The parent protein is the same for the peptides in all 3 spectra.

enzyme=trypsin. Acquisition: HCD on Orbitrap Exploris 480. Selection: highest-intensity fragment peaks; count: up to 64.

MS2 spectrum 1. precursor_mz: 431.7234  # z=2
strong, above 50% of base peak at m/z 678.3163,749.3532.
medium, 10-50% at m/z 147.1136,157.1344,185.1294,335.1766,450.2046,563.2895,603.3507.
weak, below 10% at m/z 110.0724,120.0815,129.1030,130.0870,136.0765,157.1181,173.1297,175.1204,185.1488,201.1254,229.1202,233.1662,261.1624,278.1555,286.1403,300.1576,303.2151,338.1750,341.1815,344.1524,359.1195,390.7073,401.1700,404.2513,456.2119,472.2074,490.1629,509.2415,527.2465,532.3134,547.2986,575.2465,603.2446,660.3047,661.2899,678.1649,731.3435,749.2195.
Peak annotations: 147.11 [y1 +K]; 278.16 [y2 +M]; 335.18 [y3 +G]; 450.20 [y4 +D]; 563.29 [y5 +L]; 678.32 [y6 +D]; 749.35 [y7 +A]; 185.13 [b2 +IA]; 300.16 [b3 +D]; 129.10 [y1-H2O]; 130.09 [y1-NH3]; 660.30 [y6-H2O]; 661.29 [y6-NH3]; 731.34 [y7-H2O]; 157.13 [a2]; 201.13 [DL-CO internal]; 229.12 [DL internal]; 286.14 [LDG internal]; 401.17 [DLDG internal]
Hits:
- IADLDGMK (confidence 99%)

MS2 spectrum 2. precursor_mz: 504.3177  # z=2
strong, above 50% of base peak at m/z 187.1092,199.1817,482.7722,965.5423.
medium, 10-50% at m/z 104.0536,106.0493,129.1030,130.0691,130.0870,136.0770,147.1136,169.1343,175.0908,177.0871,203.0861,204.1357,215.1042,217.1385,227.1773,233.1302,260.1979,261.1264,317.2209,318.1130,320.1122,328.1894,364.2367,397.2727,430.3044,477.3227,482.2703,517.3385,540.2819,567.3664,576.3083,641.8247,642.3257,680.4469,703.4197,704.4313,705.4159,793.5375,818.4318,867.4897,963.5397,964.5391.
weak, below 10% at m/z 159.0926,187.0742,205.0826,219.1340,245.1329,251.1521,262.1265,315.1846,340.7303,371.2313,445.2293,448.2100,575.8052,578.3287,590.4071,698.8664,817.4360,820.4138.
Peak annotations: 147.11 [y1 +K]; 204.14 [y2 +G]; 317.22 [y3 +L]; 430.30 [y4 +L]; 567.37 [y5 +H]; 680.45 [y6 +L]; 340.73 [y6++]; 793.54 [y7 +I]; 397.27 [y7++]; 215.10 [b2 +DV]; 328.19 [b3 +I]; 578.33 [b5 +LH]; 129.10 [y1-H2O]; 130.09 [y1-NH3]; 187.11 [a2]; 364.24 [ILH internal]; 477.32 [ILHL internal]
Hits:
- DVILHLLGK (confidence 99%)

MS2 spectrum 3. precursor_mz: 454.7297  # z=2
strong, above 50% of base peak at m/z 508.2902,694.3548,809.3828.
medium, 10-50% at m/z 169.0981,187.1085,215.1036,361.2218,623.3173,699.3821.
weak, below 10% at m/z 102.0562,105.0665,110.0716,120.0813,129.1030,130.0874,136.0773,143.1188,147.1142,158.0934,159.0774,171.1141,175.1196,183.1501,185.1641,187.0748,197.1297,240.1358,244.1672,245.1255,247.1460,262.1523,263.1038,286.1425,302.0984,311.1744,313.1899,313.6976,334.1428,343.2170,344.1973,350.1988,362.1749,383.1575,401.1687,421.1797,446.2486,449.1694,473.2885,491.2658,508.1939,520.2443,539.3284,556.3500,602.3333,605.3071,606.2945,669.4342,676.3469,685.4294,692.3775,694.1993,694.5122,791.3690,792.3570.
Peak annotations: 175.12 [y1 +R]; 262.15 [y2 +S]; 361.22 [y3 +V]; 508.29 [y4 +F]; 623.32 [y5 +D]; 694.35 [y6 +A]; 809.38 [y7 +D]; 215.10 [b2 +VD]; 286.14 [b3 +A]; 401.17 [b4 +D]; 158.09 [y1-NH3]; 245.13 [y2-NH3]; 344.20 [y3-NH3]; 491.27 [y4-NH3]; 605.31 [y5-H2O]; 606.29 [y5-NH3]; 676.35 [y6-H2O]; 791.37 [y7-H2O]; 792.36 [y7-NH3]; 383.16 [b4-H2O]; 187.11 [a2]; 247.15 [FV internal]; 263.10 [DF internal]; 302.10 [DAD internal]; 334.14 [ADF internal]; 362.17 [DFV internal]; 449.17 [DADF internal]; 120.08 [F immonium]
Hits:
- VDADFVSR (confidence 99%)

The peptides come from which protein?
Aconitate hydratase A (C3Y92_03145, A0A4P6HY93, Solidesulfovibrio carbinolicus).

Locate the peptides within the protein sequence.
DVILHLLGK (173-181), IADLDGMK (281-288), VDADFVSR (508-515).

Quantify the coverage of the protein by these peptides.
Residue count: 25 covered of 640 total (4%).